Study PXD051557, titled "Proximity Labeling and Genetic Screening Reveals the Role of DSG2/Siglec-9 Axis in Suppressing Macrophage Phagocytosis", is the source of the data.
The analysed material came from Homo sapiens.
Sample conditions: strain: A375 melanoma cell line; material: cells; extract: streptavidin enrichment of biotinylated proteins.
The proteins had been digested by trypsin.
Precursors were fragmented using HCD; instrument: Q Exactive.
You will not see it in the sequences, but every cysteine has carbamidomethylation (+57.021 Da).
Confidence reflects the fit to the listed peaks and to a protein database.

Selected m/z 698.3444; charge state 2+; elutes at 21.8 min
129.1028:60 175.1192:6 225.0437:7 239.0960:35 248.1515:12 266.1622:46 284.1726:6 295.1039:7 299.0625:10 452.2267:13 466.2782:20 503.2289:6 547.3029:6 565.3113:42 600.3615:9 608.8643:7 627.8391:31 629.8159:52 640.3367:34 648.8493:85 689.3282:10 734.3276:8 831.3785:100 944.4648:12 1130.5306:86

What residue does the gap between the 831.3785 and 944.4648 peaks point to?
The gap equals 113.0863 and corresponds to leucine or isoleucine (L/I), which has a residue mass of 113.0841.

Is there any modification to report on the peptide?
Modifications to report: none.

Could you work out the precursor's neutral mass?
First m/z − 1.00728, then × 2: 1394.674 Da.

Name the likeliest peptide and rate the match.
{"HKGELPPSSCQR": "near certain, 99%"}

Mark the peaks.
y1 = 175.12 | b2-H2O = 248.15 | b2 = 266.16 | b4 = 452.23 | b5-H2O = 547.30 | b5 = 565.31 | y11++ = 629.82 | y6 = 734.33 | y7 = 831.38 | y8 = 944.46 | y10 = 1130.53

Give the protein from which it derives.
G patch domain-containing protein 8 (GPATCH8, Q9UKJ3), residues 786 to 797.

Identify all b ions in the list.
b2, b4 and b5.

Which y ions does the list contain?
y1, y6, y7, y8, y10 and y11.

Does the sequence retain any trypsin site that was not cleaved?
Cleavage did not occur after K2; the total is 1.